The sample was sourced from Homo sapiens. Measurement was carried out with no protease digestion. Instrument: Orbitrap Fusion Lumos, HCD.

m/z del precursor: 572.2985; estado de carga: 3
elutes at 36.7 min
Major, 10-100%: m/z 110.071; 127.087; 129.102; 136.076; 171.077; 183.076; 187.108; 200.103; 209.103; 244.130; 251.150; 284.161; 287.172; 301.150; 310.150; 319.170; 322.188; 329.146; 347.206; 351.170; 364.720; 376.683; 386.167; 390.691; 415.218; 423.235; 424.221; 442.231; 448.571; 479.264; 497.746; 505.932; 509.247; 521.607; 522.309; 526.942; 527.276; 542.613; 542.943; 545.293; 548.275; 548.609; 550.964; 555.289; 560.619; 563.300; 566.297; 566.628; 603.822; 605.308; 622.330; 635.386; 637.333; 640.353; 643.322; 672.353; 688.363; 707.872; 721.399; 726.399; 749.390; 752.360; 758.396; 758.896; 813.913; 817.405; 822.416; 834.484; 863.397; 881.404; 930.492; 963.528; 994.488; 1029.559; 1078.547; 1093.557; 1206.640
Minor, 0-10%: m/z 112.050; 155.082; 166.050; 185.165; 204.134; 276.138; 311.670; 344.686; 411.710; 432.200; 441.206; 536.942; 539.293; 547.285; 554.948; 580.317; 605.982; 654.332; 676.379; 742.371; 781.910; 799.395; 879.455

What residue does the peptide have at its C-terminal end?
Glycine (G)

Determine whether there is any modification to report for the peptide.
Yes, list oxidation on M14.

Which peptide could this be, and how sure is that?
AQTAHIVLEDGTKM[Oxidation]KG [99%]

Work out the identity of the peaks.
- imm H, 110.07
- b_2-NH3, 183.08
- y_2-NH3, 187.11
- b_2, 200.10
- y_2, 204.13
- int AH, 209.10
- int HI, 251.15
- int KM[Oxidation], 276.14
- y_3-CH4SO, 287.17
- b_3, 301.15
- int TAH, 310.15
- b_6^2, 311.67
- y_6^2, 319.17
- int AHI, 322.19
- y_7-CH4SO^2, 344.69
- y_3, 351.17
- y_7^2, 376.68
- int TAHI, 423.24
- y_8-H2O^2, 432.20
- y_8^2, 441.21
- y_4, 479.26
- y_9^2, 497.75
- y_14^3, 505.93
- b_5, 509.25
- y_10^2, 547.29
- p-CH4SO^3, 550.96
- p-H2O^3, 566.30
- p-NH3^3, 566.63
- y_5, 580.32
- y_11^2, 603.82
- b_6-NH3, 605.31
- b_6, 622.33
- y_6, 637.33
- y_12-CH4SO^2, 640.35
- y_12^2, 672.35
- y_7-CH4SO, 688.36
- y_13^2, 707.87
- b_7, 721.40
- y_14-CH4SO^2, 726.40
- y_14-H2O^2, 749.39
- y_7, 752.36
- y_14^2, 758.40
- y_14^2 iso1, 758.90
- y_15-NH3^2, 813.91
- y_8-CH4SO, 817.41
- b_8, 834.48
- y_8-H2O, 863.40
- y_8, 881.40
- y_9-CH4SO, 930.49
- b_9, 963.53
- y_9, 994.49
- y_10-CH4SO, 1029.56
- b_10, 1078.55
- y_10, 1093.56
- y_11, 1206.64